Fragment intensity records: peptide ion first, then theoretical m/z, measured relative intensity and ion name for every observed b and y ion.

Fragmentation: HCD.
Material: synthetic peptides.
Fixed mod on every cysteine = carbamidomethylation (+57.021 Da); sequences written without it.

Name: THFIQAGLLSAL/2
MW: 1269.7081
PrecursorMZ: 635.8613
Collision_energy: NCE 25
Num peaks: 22
132.10 15 y1
203.14 33 y2
239.11 6 b2
290.17 25 y3
378.20 9 b7++
386.18 4 b3
403.26 12 y4
434.74 50 b8++
491.28 36 b9++
499.27 8 b4
534.80 32 b10++
570.31 10 b11++
573.36 2 y6
627.32 15 b5
644.40 4 y7
698.36 15 b6
755.38 32 b7
772.46 3 y8
868.47 100 b8
981.55 58 b9
1068.58 25 b10
1139.62 8 b11

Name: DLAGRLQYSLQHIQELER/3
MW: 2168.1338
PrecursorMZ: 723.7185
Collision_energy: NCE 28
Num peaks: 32
175.12 40 y1
229.12 27 b2
304.16 7 y2
417.25 13 y3
462.75 63 y7++
502.76 13 b9++
513.28 10 b5
526.78 13 y8++
546.29 17 y4
583.32 20 y9++
623.33 7 b11++
626.84 13 y10++
674.35 100 y5
691.86 77 b12++
708.37 13 y11++
748.40 13 b13++
754.42 20 b7
787.43 90 y6
812.43 17 b14++
828.94 10 y13++
876.96 17 b15++
917.48 13 b8
924.49 77 y7
933.50 10 b16++
935.50 10 y15++
971.02 33 y16++
998.02 23 b17++
1004.52 30 b9
1052.55 23 y8
1117.60 27 b10
1165.63 10 y9
1245.66 63 b11

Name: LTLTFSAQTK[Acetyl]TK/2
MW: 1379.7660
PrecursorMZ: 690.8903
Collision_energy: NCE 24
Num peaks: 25
147.11 7 y1
215.14 43 b2
248.16 10 y2
328.22 4 b3
418.27 9 y3
429.27 25 b4
476.76 13 y8++
519.31 19 y4
527.28 9 y9++
576.34 7 b5
583.82 39 y10++
634.35 8 y11++
647.37 23 y5
663.37 4 b6
718.41 39 y6
734.41 2 b7
805.44 100 y7
862.47 3 b8
952.51 92 y8
963.51 1 b9
1053.56 82 y9
1133.62 3 b10
1166.64 37 y10
1234.67 2 b11
1267.69 4 y11

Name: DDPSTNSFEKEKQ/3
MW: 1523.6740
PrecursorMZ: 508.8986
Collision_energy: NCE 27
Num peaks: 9
147.08 7 y1
231.06 21 b2
275.17 2 y2
505.25 2 y8++
532.31 2 y4
555.77 9 y9++
599.29 28 y10++
647.82 100 y11++
661.35 2 y5

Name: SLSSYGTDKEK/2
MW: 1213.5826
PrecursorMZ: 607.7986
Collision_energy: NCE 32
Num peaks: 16
147.11 18 y1
201.12 60 b2
276.16 3 y2
288.16 14 b3
404.25 12 y3
420.71 8 y7++
464.22 12 y8++
507.74 36 y9++
519.28 7 y4
564.28 6 y10++
620.33 8 y5
677.35 49 y6
840.41 38 y7
927.44 39 y8
1014.47 100 y9
1068.48 5 b10

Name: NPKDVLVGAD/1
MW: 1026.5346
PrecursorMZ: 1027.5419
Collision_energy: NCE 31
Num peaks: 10
212.10 14 b2
340.20 15 b3
455.22 69 b4
554.29 90 b5
667.38 100 b6
766.45 95 b7
816.45 25 y8
823.47 26 b8
894.50 24 b9
913.50 17 y9